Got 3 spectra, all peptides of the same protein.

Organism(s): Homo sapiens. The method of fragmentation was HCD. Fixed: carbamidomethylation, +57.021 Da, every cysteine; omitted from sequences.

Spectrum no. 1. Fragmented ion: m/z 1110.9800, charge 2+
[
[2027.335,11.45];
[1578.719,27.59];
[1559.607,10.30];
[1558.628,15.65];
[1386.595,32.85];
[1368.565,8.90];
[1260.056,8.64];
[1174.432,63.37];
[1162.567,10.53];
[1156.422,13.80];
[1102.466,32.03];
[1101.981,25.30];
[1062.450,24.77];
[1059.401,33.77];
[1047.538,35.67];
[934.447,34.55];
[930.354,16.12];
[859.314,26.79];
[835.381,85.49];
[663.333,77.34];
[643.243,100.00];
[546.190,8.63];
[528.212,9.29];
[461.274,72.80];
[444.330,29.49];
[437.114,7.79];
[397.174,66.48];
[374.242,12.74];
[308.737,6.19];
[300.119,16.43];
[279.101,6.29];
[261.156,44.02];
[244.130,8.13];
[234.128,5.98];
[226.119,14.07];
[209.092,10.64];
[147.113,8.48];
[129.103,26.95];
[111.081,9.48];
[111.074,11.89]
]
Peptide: PPSDMDSEAEDLVGN[Deamidated]SDSLNK [99%]
Assigned peaks: 129.10 (y1-H2O+) | 147.11 (y1+) | 244.13 (y2-NH3+) | 261.16 (y2+) | 300.12 (internal PSD) | 374.24 (y3+) | 397.17 (b4+) | 461.27 (y4+) | 528.21 (b5+) | 546.19 (internal PSDMD) | 643.24 (b6+) | 663.33 (y6+) | 835.38 (y8+) | 859.31 (b8+) | 930.35 (b9+) | 934.45 (y9+) | 1047.54 (y10+) | 1059.40 (b10+) | 1062.45 (y20++) | 1101.98 (prec-H2O++) | 1102.47 (prec-NH3++) | 1156.42 (b11-H2O+) | 1162.57 (y11+) | 1174.43 (b11+) | 1368.57 (b13-H2O+) | 1386.60 (b13+) | 1558.63 (b15+) | 1578.72 (y15+)

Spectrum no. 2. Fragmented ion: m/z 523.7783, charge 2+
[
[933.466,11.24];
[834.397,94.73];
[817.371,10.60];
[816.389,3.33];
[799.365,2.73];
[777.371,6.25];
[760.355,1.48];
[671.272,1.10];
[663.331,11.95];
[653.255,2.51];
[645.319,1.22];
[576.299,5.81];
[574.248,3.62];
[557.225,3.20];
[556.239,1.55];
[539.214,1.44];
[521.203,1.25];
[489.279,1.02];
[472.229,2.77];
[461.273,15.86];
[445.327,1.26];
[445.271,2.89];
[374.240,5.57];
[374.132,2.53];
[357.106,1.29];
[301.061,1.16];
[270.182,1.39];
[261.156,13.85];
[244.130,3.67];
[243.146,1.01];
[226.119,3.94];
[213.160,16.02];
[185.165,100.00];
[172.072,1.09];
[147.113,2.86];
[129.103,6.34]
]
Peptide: LVGNSDSLNK [99%]
Assigned peaks: 129.10 (y1-H2O+) | 147.11 (y1+) | 172.07 (internal GN) | 185.17 (a2+) | 213.16 (b2+) | 243.15 (y2-H2O+) | 244.13 (y2-NH3+) | 261.16 (y2+) | 270.18 (b3+) | 374.13 (internal GNSD) | 374.24 (y3+) | 461.27 (y4+) | 576.30 (y5+) | 645.32 (y6-H2O+) | 663.33 (y6+) | 760.36 (y7-NH3+) | 777.37 (y7+) | 816.39 (y8-H2O+) | 817.37 (y8-NH3+) | 834.40 (y8+) | 933.47 (y9+)

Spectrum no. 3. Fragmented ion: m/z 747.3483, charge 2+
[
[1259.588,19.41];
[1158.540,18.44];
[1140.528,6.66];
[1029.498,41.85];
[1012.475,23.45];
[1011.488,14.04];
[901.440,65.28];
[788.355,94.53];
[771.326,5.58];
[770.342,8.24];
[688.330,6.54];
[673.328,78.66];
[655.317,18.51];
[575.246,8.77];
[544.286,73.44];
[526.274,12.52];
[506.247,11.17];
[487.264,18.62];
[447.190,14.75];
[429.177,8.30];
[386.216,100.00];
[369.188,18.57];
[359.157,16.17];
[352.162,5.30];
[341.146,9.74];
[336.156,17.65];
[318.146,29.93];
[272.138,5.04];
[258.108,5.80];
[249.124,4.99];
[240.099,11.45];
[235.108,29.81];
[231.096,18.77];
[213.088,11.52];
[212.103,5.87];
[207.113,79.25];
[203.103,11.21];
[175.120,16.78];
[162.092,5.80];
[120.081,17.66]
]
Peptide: SFTEQLDEGTPNR [99%]
Assigned peaks: 120.08 (imm(F)) | 175.12 (y1+) | 203.10 (internal TE-CO) | 207.11 (a2+) | 212.10 (internal PN) | 213.09 (internal TE-H2O) | 231.10 (internal TE) | 235.11 (b2+) | 240.10 (internal EQ-H2O) | 249.12 (internal FT) | 258.11 (internal EQ) | 272.14 (y2-NH3+) | 318.15 (b3-H2O+) | 336.16 (b3+) | 341.15 (internal TEQ-H2O) | 359.16 (internal TEQ) | 369.19 (y3-NH3+) | 386.22 (y3+) | 447.19 (b4-H2O+) | 487.26 (y4+) | 506.25 (y9-H2O++) | 526.27 (y5-H2O+) | 544.29 (y5+) | 575.25 (b5-H2O+) | 655.32 (y6-H2O+) | 673.33 (y6+) | 688.33 (b6-H2O+) | 770.34 (y7-H2O+) | 771.33 (y7-NH3+) | 788.36 (y7+) | 901.44 (y8+) | 1011.49 (y9-H2O+) | 1012.48 (y9-NH3+) | 1029.50 (y9+) | 1140.53 (y10-H2O+) | 1158.54 (y10+) | 1259.59 (y11+)

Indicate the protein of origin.
Golgin subfamily A member 4 (GOLGA4, Q13439).